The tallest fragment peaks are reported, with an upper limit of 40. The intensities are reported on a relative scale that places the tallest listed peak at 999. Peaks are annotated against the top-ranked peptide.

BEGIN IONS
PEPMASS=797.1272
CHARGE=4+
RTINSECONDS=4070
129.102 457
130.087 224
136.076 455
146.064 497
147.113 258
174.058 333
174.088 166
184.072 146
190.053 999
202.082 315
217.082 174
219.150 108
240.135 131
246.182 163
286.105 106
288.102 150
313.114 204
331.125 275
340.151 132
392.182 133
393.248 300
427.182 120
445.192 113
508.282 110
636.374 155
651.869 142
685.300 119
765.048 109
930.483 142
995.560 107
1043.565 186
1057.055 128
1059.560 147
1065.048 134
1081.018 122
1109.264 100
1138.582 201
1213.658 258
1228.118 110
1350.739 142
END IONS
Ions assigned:
190.053 → b1
129.102 → y1-H2O
136.076 → immonium Y
202.082 → internal NS
393.248 → y3
331.125 → internal NSE
147.113 → y1
1213.658 → y10
130.087 → y1-NH3
313.114 → internal NSE-H2O
1043.565 → y8
217.082 → internal SE
174.088 → internal NS-CO
246.182 → y2
636.374 → y5
184.072 → internal NS-H2O
1350.739 → y11
930.483 → y7
392.182 → internal LDY
445.192 → internal SELD
508.282 → y4
Potential peptides:
1. (ac)-M(ox)NSELDYYEKFEEVHGILMYKDFVK 90%
Calculated monoisotopic mass: 3184.4773 Da
Mass error: +0.7 ppm
Intensity explained: 64%
From protein: Sulfotransferase 1E1 (SULT1E1, P49888)
Residues: 1-25
Organism: Homo sapiens
Observed mass: 3184.480 Da
Stretches of unproven order: N2-V14, G16-I17, M19-Y20

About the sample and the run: This one is from Homo sapiens. Sample conditions: clinical group: histologically normal; time: fetal; material: ovary; extract: basic reversed-phase peptide fractionation; method: basic reversed-phase fractionation, LTQ Orbitrap Elite; fraction: 13. Proteolysis was carried out with trypsin. Fragmentation was carried out by HCD.